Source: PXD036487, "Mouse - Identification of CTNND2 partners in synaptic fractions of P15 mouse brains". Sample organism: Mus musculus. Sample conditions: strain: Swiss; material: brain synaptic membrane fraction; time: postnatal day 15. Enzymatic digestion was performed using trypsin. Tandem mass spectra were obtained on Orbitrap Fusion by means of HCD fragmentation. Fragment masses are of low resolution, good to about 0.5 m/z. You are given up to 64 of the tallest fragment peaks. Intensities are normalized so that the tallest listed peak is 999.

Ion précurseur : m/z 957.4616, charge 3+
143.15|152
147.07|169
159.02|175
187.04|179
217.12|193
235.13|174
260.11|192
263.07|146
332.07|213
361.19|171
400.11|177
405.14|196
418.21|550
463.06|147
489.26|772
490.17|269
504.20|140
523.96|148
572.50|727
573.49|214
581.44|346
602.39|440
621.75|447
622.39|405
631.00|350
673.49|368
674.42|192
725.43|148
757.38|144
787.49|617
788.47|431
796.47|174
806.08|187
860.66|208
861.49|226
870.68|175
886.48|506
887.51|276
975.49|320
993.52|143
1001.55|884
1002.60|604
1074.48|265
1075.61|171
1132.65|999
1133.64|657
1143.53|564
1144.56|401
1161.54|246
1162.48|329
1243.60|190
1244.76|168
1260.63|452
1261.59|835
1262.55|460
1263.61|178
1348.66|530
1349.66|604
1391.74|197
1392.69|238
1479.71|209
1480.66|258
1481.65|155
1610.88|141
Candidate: AAFDVNNKDVSVMMSEMDVNAIAGTLK (prob. 99%)
Modified residues: none | Chemical formula: C121H200N32O42S3 | Calculated mass: 2869.3660 Da | Matched intensity: 68% | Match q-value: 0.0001 | From protein: Breakpoint cluster region protein (Bcr, Q6PAJ1) | Position in protein: 1102-1128 | Order taken from the database: F3-D4, N6-D9
Explained peaks:
143.15|152 b2
147.07|169 y1
159.02|175 none
187.04|179 none
217.12|193 none
235.13|174 none
260.11|192 y2
263.07|146 none
332.07|213 none
361.19|171 y3
400.11|177 none
405.14|196 b4
418.21|550 y4
463.06|147 none
489.26|772 y5
490.17|269 y5 13C
504.20|140 b5
523.96|148 none
572.50|727 none
573.49|214 none
581.44|346 b11^2
602.39|440 y6
621.75|447 none
622.39|405 none
631.00|350 b12^2
673.49|368 y7
674.42|192 y7 13C
725.43|148 none
757.38|144 none
787.49|617 y8
788.47|431 none
796.47|174 b15-H2O^2
806.08|187 y15^2
860.66|208 none
861.49|226 none
870.68|175 none
886.48|506 y9
887.51|276 y9 13C
975.49|320 b9
993.52|143 none
1001.55|884 y10
1002.60|604 y10 13C
1074.48|265 b10
1075.61|171 b10 13C
1132.65|999 y11
1133.64|657 y11 13C
1143.53|564 b11-H2O
1144.56|401 b11-H2O 13C
1161.54|246 b11
1162.48|329 none
1243.60|190 b12-NH3 or y12-H2O
1244.76|168 none
1260.63|452 b12
1261.59|835 y12
1262.55|460 y12 13C
1263.61|178 none
1348.66|530 y13
1349.66|604 none
1391.74|197 b13
1392.69|238 none
1479.71|209 y14
1480.66|258 none
1481.65|155 none
1610.88|141 y15